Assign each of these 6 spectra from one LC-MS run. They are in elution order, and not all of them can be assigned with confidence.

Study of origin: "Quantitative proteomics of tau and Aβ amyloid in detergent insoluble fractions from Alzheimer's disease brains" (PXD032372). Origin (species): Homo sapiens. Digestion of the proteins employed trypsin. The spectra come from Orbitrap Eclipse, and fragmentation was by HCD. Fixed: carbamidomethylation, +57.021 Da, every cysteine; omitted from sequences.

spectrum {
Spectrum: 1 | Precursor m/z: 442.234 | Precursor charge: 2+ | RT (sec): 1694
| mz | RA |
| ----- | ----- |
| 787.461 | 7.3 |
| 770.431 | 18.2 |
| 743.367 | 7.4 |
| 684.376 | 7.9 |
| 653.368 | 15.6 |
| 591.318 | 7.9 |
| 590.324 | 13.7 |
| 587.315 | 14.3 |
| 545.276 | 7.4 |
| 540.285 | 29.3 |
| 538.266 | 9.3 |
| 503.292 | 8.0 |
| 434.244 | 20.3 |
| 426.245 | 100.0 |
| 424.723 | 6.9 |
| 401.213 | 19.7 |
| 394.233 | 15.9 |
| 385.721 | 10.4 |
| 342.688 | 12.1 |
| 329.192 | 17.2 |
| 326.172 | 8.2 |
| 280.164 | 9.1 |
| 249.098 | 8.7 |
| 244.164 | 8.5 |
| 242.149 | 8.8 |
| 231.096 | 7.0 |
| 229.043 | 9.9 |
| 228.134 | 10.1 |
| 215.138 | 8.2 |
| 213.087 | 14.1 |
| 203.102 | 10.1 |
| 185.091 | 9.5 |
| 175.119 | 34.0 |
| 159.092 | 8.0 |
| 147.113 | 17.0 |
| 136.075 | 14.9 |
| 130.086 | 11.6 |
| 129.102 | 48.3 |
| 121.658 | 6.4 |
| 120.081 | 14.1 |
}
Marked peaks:
| m/z | ion |
|---|---|
| 175.119 | y1 +R |
| 329.192 | y3 +PG |
| 426.245 | y4 +P |
| 540.285 | y5 +N |
| 653.368 | y6 +L |
| 231.096 | b2 +ET |
| 213.087 | b2-H2O |
| 326.172 | b3-H2O |
| 203.102 | a2 |
Assignment: ETLNPPGR, probability 99%
Modified residues: none | Matched intensity: 38% | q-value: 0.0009 | Organism: Homo sapiens | Neutral mass: 882.453 Da

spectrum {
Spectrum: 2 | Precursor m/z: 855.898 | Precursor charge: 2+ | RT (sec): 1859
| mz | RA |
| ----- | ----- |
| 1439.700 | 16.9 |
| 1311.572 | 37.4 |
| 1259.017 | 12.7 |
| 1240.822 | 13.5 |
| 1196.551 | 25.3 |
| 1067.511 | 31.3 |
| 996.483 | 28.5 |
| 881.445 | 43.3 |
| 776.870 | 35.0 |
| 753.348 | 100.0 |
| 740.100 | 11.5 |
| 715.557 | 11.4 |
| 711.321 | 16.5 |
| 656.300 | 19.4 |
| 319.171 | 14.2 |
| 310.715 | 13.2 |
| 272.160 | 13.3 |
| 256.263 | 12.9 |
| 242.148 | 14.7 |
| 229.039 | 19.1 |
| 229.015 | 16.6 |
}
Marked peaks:
| m/z | ion |
|---|---|
| 319.171 | y3 +GSR |
| 656.300 | y6 +YSS |
| 753.348 | y7 +P |
| 881.445 | y8 +K |
| 996.483 | y9 +D |
| 1067.511 | y10 +A |
| 1196.551 | y11 +E |
| 1311.572 | y12 +D |
| 776.870 | y14 2+ +LQ |
| 272.160 | b3 +SAL |
| 711.321 | y13-H2O 2+ |
| 242.148 | int(LQ) |
Assignment: SALQDEADKPYSSGSR, probability 99%
Modified residues: none | Matched intensity: 75% | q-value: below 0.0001 | Organism: Homo sapiens | Neutral mass: 1709.781 Da

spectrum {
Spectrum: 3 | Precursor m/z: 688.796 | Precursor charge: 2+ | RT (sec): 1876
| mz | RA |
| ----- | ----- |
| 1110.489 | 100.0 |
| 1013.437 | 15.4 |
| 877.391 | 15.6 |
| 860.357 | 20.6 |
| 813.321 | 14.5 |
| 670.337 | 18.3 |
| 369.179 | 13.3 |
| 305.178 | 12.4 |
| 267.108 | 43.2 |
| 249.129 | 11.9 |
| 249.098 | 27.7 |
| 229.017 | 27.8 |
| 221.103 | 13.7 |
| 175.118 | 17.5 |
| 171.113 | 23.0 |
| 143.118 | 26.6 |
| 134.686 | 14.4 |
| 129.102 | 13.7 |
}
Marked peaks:
| m/z | ion |
|---|---|
| 175.118 | y1 +R |
| 813.321 | y6 |
| 1013.437 | y8 +SL |
| 1110.489 | y9 +P |
| 267.108 | b2 +EH |
| 249.098 | b2-H2O |
Assignment: EHPSLAYCEDR, probability 90%
Modified residues: only the fixed ones | Matched intensity: 51% | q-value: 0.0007 | Neutral mass: 1375.577 Da

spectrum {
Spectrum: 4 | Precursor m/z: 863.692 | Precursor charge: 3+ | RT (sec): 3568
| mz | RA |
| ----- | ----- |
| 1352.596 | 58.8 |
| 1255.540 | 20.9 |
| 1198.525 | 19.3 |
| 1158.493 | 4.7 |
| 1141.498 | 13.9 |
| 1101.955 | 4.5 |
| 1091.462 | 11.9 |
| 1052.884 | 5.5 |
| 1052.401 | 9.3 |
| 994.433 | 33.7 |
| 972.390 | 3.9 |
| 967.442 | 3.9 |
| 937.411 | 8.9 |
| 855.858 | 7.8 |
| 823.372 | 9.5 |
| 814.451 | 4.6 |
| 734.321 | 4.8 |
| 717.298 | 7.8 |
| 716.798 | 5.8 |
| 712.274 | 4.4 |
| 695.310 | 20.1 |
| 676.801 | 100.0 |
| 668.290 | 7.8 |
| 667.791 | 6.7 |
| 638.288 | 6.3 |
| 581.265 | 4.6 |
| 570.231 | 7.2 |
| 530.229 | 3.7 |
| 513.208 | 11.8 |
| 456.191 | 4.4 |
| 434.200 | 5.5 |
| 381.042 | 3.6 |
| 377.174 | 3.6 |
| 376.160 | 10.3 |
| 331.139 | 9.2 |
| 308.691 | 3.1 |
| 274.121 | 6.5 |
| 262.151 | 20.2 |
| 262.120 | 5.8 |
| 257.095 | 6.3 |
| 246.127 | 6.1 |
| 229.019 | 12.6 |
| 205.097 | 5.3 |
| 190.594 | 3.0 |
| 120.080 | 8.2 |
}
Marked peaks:
| m/z | ion |
|---|---|
| 712.274 | y6 |
| 967.442 | y9 +GVV |
| 972.390 | y18 2+ |
| 1052.401 | y19 2+ +C |
| 1101.955 | y20 2+ +V |
| 1158.493 | y21 2+ +L |
| 274.121 | b2 +IC |
| 376.160 | y3-H2O |
| 246.127 | a2 |
Assignment: ICLVCGDEASGCHYGVVTCGSCK, probability 90%
Modified residues: only the fixed ones | Matched intensity: 10% | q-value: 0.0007 | Organism: Homo sapiens | Neutral mass: 2588.054 Da

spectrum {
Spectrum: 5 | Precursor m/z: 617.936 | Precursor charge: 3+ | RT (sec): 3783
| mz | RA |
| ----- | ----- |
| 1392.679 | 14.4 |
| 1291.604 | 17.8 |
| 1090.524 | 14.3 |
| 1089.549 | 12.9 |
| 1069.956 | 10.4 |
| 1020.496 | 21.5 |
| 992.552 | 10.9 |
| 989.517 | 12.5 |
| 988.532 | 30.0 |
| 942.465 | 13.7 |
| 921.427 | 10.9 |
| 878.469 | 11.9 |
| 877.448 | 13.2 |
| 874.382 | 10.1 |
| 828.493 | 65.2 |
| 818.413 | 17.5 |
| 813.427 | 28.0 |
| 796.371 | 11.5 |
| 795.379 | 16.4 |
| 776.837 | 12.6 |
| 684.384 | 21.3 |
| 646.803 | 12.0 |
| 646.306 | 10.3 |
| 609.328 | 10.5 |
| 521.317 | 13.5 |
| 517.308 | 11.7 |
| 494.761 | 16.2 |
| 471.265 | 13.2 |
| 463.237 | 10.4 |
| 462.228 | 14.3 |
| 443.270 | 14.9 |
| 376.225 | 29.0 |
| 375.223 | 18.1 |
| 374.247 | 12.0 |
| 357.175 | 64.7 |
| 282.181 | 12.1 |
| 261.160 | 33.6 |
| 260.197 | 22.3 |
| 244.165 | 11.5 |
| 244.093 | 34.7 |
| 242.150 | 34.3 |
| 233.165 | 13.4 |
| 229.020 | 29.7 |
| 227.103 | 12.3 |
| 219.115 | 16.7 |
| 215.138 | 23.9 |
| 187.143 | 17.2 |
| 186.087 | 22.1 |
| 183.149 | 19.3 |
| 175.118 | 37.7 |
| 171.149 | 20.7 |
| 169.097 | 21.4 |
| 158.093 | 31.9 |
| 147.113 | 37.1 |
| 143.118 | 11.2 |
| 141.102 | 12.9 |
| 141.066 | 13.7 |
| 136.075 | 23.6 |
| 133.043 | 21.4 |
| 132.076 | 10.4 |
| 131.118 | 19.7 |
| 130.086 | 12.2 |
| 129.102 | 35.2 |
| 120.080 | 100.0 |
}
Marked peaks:
| m/z | ion |
|---|---|
| 175.118 | y1 +R |
| 374.247 | y3 +AK |
| 521.317 | y4 +F |
| 261.160 | y4 2+ |
| 684.384 | y5 +Y |
| 813.427 | y6 +E |
| 942.465 | y7 +E |
| 1089.549 | y8 +F |
| 1291.604 | y10 +SD |
| 646.306 | y10 2+ |
| 776.837 | y12 2+ +CT |
| 186.087 | b2 +NA |
| 158.093 | a2 |
| 120.080 | imm(F) |
| 133.043 | imm(C(cam)) |
| 136.075 | imm(Y) |
| 646.803 | y10 2+ isotope |
Assignment: NANCTSDFEEYFAKR, probability 99%
Modified residues: only the fixed ones | Matched intensity: 32% | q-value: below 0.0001 | Organism: Homo sapiens | Neutral mass: 1850.786 Da

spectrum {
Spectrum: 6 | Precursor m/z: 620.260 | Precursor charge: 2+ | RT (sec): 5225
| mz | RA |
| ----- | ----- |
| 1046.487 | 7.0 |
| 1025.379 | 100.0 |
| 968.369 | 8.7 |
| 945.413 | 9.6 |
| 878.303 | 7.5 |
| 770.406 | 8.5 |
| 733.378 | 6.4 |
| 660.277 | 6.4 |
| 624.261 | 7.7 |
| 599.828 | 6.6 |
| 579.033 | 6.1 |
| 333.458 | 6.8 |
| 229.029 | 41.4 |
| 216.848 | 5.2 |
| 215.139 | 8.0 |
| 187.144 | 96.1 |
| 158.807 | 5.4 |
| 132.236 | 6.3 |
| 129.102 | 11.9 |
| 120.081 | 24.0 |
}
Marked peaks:
| m/z | ion |
|---|---|
| 1025.379 | y8 |
| 215.139 | b2 +LT |
| 187.144 | a2 |
Assignment: LTESDEEM(ox)NR, probability 60%; else something unlisted, probability 40%
Neutral mass: 1238.505 Da